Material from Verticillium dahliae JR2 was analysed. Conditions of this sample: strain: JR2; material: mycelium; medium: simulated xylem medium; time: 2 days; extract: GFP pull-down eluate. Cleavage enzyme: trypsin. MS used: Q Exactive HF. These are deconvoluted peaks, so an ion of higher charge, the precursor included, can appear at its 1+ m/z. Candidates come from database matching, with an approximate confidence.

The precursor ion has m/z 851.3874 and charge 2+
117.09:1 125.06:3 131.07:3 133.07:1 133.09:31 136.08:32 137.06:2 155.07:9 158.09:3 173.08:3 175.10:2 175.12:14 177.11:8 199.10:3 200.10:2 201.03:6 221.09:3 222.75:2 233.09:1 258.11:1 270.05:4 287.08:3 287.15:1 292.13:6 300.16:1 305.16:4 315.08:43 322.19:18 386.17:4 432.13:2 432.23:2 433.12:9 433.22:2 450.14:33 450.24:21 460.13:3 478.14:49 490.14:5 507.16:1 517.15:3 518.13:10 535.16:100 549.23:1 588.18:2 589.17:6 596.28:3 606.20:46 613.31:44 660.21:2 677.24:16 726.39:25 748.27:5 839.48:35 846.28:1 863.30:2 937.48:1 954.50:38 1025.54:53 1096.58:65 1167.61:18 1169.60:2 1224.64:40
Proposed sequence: C(pyrocam)GNYGAAADLLYQFR, 0.75
Fragment matches:
117.09 1 unknown
125.06 3 unknown
131.07 3 unknown
133.07 1 unknown
133.09 31 unknown
136.08 32 imm Y
137.06 2 unknown
155.07 9 unknown
158.09 3 y1-NH3
173.08 3 unknown
175.10 2 unknown
175.12 14 y1
177.11 8 unknown
199.10 3 unknown
200.10 2 int. GAA
201.03 6 b2
221.09 3 int. YG
222.75 2 unknown
233.09 1 unknown
258.11 1 int. AAD
270.05 4 unknown
287.08 3 a3
287.15 1 unknown
292.13 6 int. YQ
300.16 1 int. ADL
305.16 4 y2-NH3
315.08 43 b3
322.19 18 y2
386.17 4 unknown
432.13 2 unknown
432.23 2 y3-H2O
433.12 9 unknown
433.22 2 y3-NH3
450.14 33 a4
450.24 21 y3
460.13 3 b4-H2O
478.14 49 b4
490.14 5 unknown
507.16 1 a5
517.15 3 b5-H2O
518.13 10 b5-NH3
535.16 100 b5
549.23 1 unknown
588.18 2 b6-H2O
589.17 6 b6-NH3
596.28 3 y4-NH3
606.20 46 b6
613.31 44 y4
660.21 2 b7-NH3
677.24 16 b7
726.39 25 y5
748.27 5 b8
839.48 35 y6
846.28 1 b9-NH3
863.30 2 b9
937.48 1 y7-NH3
954.50 38 y7
1025.54 53 y8
1096.58 65 y9
1167.61 18 y10
1169.60 2 unknown
1224.64 40 y11